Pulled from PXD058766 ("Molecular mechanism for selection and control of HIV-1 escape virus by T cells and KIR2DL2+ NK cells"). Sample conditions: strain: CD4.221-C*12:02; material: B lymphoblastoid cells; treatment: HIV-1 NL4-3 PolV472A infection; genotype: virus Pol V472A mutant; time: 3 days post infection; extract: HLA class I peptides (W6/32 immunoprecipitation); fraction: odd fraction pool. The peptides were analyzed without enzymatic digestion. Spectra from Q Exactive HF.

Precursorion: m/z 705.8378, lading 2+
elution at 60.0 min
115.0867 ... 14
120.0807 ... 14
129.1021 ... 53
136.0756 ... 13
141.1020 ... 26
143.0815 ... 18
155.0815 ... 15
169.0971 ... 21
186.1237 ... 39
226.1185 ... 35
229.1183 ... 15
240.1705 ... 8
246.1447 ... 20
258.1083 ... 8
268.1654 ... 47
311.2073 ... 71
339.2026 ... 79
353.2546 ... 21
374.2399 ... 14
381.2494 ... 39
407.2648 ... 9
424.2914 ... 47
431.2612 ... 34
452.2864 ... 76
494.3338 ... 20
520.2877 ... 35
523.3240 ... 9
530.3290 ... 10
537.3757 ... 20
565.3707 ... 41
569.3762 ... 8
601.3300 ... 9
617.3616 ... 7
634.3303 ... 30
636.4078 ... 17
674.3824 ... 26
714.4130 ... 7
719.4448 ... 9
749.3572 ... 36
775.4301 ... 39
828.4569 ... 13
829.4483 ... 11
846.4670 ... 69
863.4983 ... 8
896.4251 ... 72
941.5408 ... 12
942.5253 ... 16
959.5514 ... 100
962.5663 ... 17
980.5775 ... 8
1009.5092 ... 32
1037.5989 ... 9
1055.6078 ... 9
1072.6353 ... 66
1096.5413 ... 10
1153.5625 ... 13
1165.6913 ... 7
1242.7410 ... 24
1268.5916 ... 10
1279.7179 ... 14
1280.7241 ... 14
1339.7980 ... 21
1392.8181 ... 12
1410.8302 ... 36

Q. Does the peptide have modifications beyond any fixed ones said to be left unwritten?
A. No modification to report.

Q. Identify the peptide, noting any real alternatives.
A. AADGSLFDNPRTF
Conf.: 99%
Alternatives: none

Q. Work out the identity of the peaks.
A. {"y(7)": 896.4251, "y(6)": 749.3572, "y(4)": 520.2877, "y(8)": 1009.5092, "y(5)": 634.3303, "b(2)": 143.0815, "immonium F": 120.0807, "a(2)": 115.0867, "y(10)": 1153.5625, "y(11)": 1268.5916, "y(9)": 1096.5413, "b(3)": 258.1083}

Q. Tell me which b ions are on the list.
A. b2 and b3.

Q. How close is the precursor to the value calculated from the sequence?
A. The computed m/z is 705.8360; the error is therefore +2.5 ppm.